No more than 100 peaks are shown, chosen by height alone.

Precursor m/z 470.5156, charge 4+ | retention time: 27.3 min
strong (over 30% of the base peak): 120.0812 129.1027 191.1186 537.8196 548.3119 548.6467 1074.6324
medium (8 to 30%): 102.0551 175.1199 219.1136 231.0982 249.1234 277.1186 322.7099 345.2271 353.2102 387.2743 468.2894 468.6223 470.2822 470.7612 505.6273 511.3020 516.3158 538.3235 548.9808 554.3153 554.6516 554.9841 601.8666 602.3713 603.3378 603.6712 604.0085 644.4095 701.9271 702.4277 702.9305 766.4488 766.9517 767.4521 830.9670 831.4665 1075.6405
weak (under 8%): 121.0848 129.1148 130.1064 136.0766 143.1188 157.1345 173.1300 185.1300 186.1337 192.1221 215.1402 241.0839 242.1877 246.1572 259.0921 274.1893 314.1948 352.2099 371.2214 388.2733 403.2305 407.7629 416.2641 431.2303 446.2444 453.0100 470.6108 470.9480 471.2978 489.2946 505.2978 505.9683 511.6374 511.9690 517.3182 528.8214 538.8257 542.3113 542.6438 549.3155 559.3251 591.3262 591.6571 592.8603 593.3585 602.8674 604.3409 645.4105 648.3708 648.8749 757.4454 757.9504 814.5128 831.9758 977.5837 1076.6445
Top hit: AFEESLKPYGIKELVR - 99%
Modified residues: none | Monoisotopic mass: 1878.0251 Da | Error: +4.4 ppm | Intensity explained: 70% | Bond coverage: 13 of 15 | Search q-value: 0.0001 | Protein: Acetolactate synthase small subunit (SAMN02745219_01103, A0A1M6E5A2) | Protein positions: 133-148 | Neutral mass: 1878.033 Da
Peak assignments: F immonium at 120.0812; a2 at 191.1186; y9++ at 537.8196; y9 at 1074.6324; y4 at 516.3158; y14+++ at 554.3153; y9++ isotope at 538.3235; y10++ at 601.8666; y9 isotope at 1075.6405; y14+++ isotope at 554.6516; y13++ at 766.4488; y12++ at 701.9271; y15+++ at 603.3378; int. FE-CO at 249.1234; y5 at 644.4095; y15+++ isotope at 603.6712; y1 at 175.1199; y13++ isotope at 766.9517; y12++ isotope at 702.4277; int. FE at 277.1186; y10++ isotope at 602.3713; y12+++ at 468.2894; E immonium at 102.0551; b2 at 219.1136; y13+++ at 511.3020; y14+++ 2nd isotope at 554.9841; y15+++ 2nd isotope at 604.0085; int. EE-CO at 231.0982; y3 at 387.2743; y12++ 2nd isotope at 702.9305; y14++ isotope at 831.4665; y12+++ isotope at 468.6223; y5++ at 322.7099; y14++ at 830.9670; y13++ 2nd isotope at 767.4521; y4 isotope at 517.3182; y5 isotope at 645.4105; y9 2nd isotope at 1076.6445; y13-H2O++ at 757.4454; y13+++ isotope at 511.6374; y9++ 2nd isotope at 538.8257; y13+++ 2nd isotope at 511.9690; y15+++ 3rd isotope at 604.3409; y7 at 814.5128; int. PYGIK at 559.3251; Y immonium at 136.0766; y8 at 977.5837; a2 isotope at 192.1221; F immonium isotope at 121.0848; int. LK at 242.1877; y2 at 274.1893; y5-NH3++ at 314.1948; y13-H2O++ isotope at 757.9504; y8++ at 489.2946; int. PYGI at 431.2303; y7++ at 407.7629; y10-NH3++ at 593.3585; y14++ 2nd isotope at 831.9758; int. EE at 259.0921; int. KPYG at 446.2444; y10++ 2nd isotope at 602.8674; R immonium at 129.1148; int. EE-H2O at 241.0839; y10-H2O++ at 592.8603; y9-H2O++ at 528.8214

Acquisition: Species of origin: Desulfofundulus sp. TPOSR. Recorded for this sample: strain: TPOSR (DSM 110707); genome: GCF_011393055.1; material: cells; treatment: lactate (20 mM) as electron donor; time: mid-exponential phase. Enzymatic digestion was performed using trypsin. Mass spectrometer: Orbitrap Exploris 480. Fragmentation method: HCD.